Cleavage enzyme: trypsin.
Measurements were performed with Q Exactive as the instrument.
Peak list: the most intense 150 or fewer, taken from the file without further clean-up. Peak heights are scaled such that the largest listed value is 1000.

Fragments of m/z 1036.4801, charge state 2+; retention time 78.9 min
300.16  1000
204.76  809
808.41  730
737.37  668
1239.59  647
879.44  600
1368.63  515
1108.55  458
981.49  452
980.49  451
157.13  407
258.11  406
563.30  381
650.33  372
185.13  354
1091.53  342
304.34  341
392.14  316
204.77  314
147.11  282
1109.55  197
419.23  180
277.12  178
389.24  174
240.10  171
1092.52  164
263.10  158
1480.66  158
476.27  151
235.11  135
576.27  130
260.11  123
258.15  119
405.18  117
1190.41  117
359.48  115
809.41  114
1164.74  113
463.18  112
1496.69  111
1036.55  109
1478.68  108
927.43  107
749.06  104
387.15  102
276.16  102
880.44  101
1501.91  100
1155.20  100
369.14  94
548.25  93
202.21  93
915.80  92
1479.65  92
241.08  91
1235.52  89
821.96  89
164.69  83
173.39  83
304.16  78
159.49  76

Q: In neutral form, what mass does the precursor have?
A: In daltons, 2070.946, from (m/z − 1.00728) × 2.

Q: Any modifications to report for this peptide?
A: No, there is none to report.

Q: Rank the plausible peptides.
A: ALDFEQEMQTAASSSSLEK, 99%

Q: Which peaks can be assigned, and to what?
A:
147.11	y1+
157.13	a2+
185.13	b2+
235.11	internal DF-CO
240.10	internal EQ-H2O
258.11	internal EQ
258.15	y2-H2O+
260.11	internal MQ
263.10	internal DF
276.16	y2+
277.12	internal FE
300.16	b3+
369.14	internal EQE-H2O
387.15	internal EQE
389.24	y3+
392.14	internal DFE
405.18	internal FEQ
476.27	y4+
563.30	y5+
576.27	b5+
650.33	y6+
737.37	y7+
808.41	y8+
809.41	y8+ isotope
879.44	y9+
880.44	y9+ isotope
980.49	y10+
981.49	y10+ isotope
1091.53	y11-NH3+
1092.52	y11-NH3+ isotope
1108.55	y11+
1109.55	y11+ isotope
1239.59	y12+
1368.63	y13+
1478.68	y14-H2O+
1479.65	y14-NH3+
1480.66	y14-NH3+ isotope
1496.69	y14+

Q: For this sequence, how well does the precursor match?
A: The computed m/z is 1036.4781; the error is therefore +2.0 ppm.